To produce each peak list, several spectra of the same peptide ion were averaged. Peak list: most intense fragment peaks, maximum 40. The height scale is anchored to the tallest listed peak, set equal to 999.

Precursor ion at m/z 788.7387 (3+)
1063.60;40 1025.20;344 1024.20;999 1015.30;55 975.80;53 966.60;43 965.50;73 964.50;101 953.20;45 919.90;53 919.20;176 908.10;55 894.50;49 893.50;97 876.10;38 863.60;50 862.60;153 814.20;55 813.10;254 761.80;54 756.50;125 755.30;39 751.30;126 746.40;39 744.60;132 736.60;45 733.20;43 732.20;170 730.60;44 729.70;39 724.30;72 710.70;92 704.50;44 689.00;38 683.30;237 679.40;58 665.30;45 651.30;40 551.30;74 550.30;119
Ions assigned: y18++ (1024.20); y14++ (813.10); y18+++ (683.30); y16++ (919.20); y19+++ (732.20); y15++ (862.60); y13++ (744.60); y20+++ (751.30); y4 (550.30); y8 (964.50); y7 (893.50); y8 iso1 (965.50); b17++ (908.10); y7 iso1 (894.50); b14++ (736.60); y5 (665.30); y11++ (651.30); b10 (1063.60)
First choice: IGM(+15.99)PLLVHGEVTHADIDIFDR [firm]
PTMs: oxidation on M3; Elemental formula: C105H166N28O32S; Monoisotopic mass: 2363.1944 Da; Explained intensity: 66%; Bond coverage: 12 of 20; Source protein: Dihydroorotase (pyrC, P05020); Residues: 133-153; Organism: Escherichia coli

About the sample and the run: The sample material stems from Escherichia coli. The fragments were produced by CID. The fragment scans are low resolution (about ±0.5 m/z).